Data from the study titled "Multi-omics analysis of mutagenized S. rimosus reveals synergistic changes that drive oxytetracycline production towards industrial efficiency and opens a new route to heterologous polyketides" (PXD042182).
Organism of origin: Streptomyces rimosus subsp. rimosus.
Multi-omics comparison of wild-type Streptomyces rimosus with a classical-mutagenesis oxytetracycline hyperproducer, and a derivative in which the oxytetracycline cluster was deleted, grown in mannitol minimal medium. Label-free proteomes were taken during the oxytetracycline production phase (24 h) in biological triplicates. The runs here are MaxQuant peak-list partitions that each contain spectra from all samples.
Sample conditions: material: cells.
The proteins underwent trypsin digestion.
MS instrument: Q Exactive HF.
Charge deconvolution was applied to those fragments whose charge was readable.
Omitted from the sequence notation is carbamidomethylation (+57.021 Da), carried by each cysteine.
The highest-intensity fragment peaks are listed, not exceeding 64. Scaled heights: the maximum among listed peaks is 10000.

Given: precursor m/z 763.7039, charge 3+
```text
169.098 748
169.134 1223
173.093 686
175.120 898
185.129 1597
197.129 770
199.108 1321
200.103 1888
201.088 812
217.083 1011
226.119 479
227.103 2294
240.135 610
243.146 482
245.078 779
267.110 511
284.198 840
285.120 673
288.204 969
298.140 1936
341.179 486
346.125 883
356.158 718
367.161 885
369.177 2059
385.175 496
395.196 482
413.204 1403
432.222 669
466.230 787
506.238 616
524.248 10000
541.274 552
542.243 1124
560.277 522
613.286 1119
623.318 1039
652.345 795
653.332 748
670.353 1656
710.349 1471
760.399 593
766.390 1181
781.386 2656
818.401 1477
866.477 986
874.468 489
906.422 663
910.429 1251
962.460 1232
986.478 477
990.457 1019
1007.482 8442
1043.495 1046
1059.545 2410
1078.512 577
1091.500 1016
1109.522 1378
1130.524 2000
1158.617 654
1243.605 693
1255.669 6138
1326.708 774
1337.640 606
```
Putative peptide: AIAQQGTPVTDEAPEASVPAAEH
Match confidence: very strong
Modifications: none
Calculated mass: 2288.0921 Da
Backbone bonds with an ion: 12 of 22
Source protein: T-protein (tyrA, A0ABY3YUW0)
Residues: 107-129
Species: Streptomyces rimosus
Stretches of unproven order: A1-I2, A3-T7, P8-V9, T10-E12, P19-A20, E22-H23
Identified fragments: 169.098 internal AP | 169.134 internal PV-CO | 173.093 internal EA-CO | 185.129 b2 | 197.129 internal PV | 199.108 internal TP | 200.103 internal AQ | 201.088 internal EA | 217.083 internal TD | 227.103 internal PE | 240.135 internal PAA | 245.078 internal DE | 267.110 y2-H2O | 285.120 y2 | 298.140 internal EAP | 346.125 internal TDE | 356.158 y3 | 369.177 internal APEA | 385.175 internal PEAS | 413.204 internal PVTD | 506.238 y5-H2O | 524.248 y5 | 613.286 internal PVTDEA | 623.318 y6 | 652.345 b7-H2O | 653.332 b7-NH3 | 670.353 b7 | 710.349 y7 | 781.386 y8 | 866.477 b9 | 910.429 y9 | 1007.482 y10 | 1078.512 y11